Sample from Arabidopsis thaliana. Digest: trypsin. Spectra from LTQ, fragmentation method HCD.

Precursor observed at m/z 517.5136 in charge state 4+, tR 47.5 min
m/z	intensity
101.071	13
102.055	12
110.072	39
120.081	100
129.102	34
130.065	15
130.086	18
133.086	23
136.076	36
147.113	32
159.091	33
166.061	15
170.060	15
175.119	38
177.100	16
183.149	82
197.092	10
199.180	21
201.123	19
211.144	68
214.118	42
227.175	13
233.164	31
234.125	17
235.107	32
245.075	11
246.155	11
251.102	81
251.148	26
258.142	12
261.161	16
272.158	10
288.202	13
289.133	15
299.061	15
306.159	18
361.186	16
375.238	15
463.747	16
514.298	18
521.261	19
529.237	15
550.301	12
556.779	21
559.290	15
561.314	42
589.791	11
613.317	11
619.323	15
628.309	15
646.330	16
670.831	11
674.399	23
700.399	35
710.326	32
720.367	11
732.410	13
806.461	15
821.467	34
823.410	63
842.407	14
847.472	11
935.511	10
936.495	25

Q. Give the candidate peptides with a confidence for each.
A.
1. DYIHVVDLADGHIC[Carbamidomethyl]ALQK [almost certain]

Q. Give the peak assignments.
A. imm(Q) (101.071), imm(H) (110.072), y1-H2O (129.102), y1-NH3 (130.086), imm(Y) (136.076), y1 (147.113), a2 (251.102), y2-NH3 (258.142), y8(2+) (463.747), y9(2+) (521.261), b4 (529.237), y10(2+) (556.779), y15(3+) (559.290), y11(2+) (613.317), y5 (619.323), b5 (628.309), y12(2+) (670.831), y13(2+) (720.367), y6 (732.410), b7 (842.407)

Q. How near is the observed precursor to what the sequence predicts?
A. Compared with the calculated m/z (517.5137), the error amounts to -0.1 ppm.

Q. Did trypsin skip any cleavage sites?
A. Zero.

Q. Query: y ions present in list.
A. y1, y5, y6, y8, y9, y10, y11, y12, y13 and y15.